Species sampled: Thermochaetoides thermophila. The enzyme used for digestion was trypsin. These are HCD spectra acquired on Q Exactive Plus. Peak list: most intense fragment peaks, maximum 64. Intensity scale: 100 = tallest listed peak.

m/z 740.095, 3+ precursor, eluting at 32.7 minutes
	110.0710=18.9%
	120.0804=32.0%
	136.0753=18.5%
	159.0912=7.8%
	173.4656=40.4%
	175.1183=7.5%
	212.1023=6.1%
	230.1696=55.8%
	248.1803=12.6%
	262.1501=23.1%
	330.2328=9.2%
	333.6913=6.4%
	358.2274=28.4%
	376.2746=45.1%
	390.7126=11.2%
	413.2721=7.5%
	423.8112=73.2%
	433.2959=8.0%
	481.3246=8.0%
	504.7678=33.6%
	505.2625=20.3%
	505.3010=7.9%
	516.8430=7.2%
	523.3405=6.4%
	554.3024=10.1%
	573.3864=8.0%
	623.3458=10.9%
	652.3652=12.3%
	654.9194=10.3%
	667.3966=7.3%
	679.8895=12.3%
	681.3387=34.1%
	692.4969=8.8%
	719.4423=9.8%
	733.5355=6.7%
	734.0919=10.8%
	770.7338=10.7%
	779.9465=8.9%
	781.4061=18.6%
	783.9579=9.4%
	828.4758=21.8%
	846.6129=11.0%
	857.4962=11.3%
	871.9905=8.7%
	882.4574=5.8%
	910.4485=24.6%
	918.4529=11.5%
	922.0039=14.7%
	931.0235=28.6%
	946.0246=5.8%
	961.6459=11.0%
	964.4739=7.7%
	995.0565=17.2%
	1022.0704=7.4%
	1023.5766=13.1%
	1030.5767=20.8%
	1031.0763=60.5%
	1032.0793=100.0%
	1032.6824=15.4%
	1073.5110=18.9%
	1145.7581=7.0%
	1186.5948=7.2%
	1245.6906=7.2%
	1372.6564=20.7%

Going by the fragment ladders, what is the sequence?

The precursor has m/z 740.095 and charge 3+, which gives a neutral mass of 2217.263 Da.

y ladder from the C-terminus, baseline water + proton = 19.018:
y1 376.2746: +357.2568 = K(+229.16)
y2 733.5355: +357.2609 = K(+229.16)
y3 846.6129: +113.0774 = L/I
y4 961.6459: +115.0330 = D
y5 1032.6824: +71.0365 = A
y6 1145.7581: +113.0757 = L/I
From the last y ion to the whole peptide (MH+): 1072.51 = residues left unassigned

b ladder, read from the N-terminal end, beginning with a proton (1.007):
b1 358.2274: +357.2201 = Q with the terminal +229.16
b2 505.3010: +147.0736 = F
b3 652.3652: +147.0642 = F
b4 781.4061: +129.0409 = E
b5 910.4485: +129.0424 = E
b6 1073.5110: +163.0625 = Y
b7 1186.5948: +113.0838 = L/I
b 1372.6564: +186.0616 = a gap (could be W, or A + D, or E + G, in either order)
The last b ion falls 827.60 short of MH+ minus water, which corresponds to residues left unassigned

The match is [TMT6plex]-QFFEEYIADLK[TMT6plex]K[TMT6plex] (calculated mass 2217.265 Da). The mass differences alone cannot distinguish L from I.

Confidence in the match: confident, 99%
Peak labels: 120.0804 is F immonium; 136.0753 is Y immonium; 230.1696 is intact tag; 330.2328 is a1; 358.2274 is b1; 376.2746 is y1; 423.8112 is y3++; 481.3246 is y4++; 505.3010 is b2; 516.8430 is y5++; 573.3864 is y6++; 652.3652 is b3; 654.9194 is y7++; 719.4423 is y8++; 733.5355 is y2; 734.0919 is p-H2O+++; 781.4061 is b4; 783.9579 is y9++; 846.6129 is y3; 857.4962 is y10++; 882.4574 is a5; 910.4485 is b5; 922.0039 is b11++; 931.0235 is y11++; 961.6459 is y4; 1032.6824 is y5; 1073.5110 is b6; 1145.7581 is y6; 1186.5948 is b7; 1372.6564 is b9